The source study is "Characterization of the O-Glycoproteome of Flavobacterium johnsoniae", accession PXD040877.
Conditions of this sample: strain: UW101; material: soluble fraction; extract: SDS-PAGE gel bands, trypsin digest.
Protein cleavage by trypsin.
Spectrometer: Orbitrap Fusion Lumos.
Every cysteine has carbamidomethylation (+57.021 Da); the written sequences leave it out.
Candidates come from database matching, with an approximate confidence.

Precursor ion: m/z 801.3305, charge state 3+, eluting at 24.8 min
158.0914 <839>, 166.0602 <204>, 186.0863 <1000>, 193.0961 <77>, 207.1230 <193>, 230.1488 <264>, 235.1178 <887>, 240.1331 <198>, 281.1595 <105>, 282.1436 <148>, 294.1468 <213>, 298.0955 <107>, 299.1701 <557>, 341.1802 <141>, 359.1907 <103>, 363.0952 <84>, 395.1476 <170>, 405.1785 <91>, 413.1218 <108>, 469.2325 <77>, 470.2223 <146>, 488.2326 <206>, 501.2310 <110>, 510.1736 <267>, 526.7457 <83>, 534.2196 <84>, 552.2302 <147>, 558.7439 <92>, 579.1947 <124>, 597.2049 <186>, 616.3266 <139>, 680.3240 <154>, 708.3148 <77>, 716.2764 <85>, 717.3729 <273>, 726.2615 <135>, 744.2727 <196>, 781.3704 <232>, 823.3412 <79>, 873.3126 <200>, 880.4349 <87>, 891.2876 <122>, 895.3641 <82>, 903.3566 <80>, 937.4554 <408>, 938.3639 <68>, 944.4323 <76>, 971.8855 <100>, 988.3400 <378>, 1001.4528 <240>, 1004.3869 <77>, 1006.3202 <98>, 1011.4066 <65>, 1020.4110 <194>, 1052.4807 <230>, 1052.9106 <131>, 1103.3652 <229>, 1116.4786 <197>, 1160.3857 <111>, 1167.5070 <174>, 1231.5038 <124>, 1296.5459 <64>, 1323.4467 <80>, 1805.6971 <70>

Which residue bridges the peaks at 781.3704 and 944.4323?
Peak-to-peak difference 163.0619; matches tyrosine (Y), residue mass 163.0633.

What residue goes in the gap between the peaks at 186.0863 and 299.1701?
gap=113.0838; residue=leucine or isoleucine (L/I); residue mass=113.0841

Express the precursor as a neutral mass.
From (m/z − 1.00728) × 3 we get 2400.970 Da.

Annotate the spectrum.
y2 +M[Oxidation]K (294.1468); y4 +EE (552.2302); y5 +K (680.3240); y6 +T (781.3704); y7 +Y (944.4323); y8 +G (1001.4528); y8^2 (501.2310); y9 +N[Deamidated] (1116.4786); y9^2 (558.7439); y10 +D (1231.5038); b2 +NA (186.0863); b3 +I (299.1701); b8 (895.3641); y2-CH4SO (230.1488); y3-CH4SO (359.1907); y3-H2O (405.1785); y4-CH4SO (488.2326); y4-H2O (534.2196); y5-CH4SO (616.3266); y6-CH4SO (717.3729); y7-CH4SO (880.4349); y8-CH4SO (937.4554); y8-CH4SO^2 (469.2325); y9-CH4SO (1052.4807); y9-CH4SO^2 (526.7457); y10-CH4SO (1167.5070); y11-CH4SO (1296.5459); y15-CH4SO (1805.6971); b3-H2O (281.1595); b3-NH3 (282.1436); a2 (158.0914); int. CDS (363.0952); int. PHC (395.1476); int. HCD (413.1218); int. PHCD (510.1736); int. PHCDS (597.2049); int. PHCDSF (744.2727)

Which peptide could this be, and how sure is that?
NAIPHCDSFEDN[Deamidated]GYTKEEM[Oxidation]K
Estimated confidence: firm, 99%

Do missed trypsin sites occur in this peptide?
Missed sites: 1, after K16.

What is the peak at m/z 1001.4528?
m/z: 1001.4528 | Ion: y8 | Description: the last 8 residues (GYTKEEMK), charge 1+

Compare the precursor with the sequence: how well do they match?
The calculated m/z comes out at 801.3352, for an error of -5.9 ppm.

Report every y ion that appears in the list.
y2, y4, y5, y6, y7, y8, y9 and y10.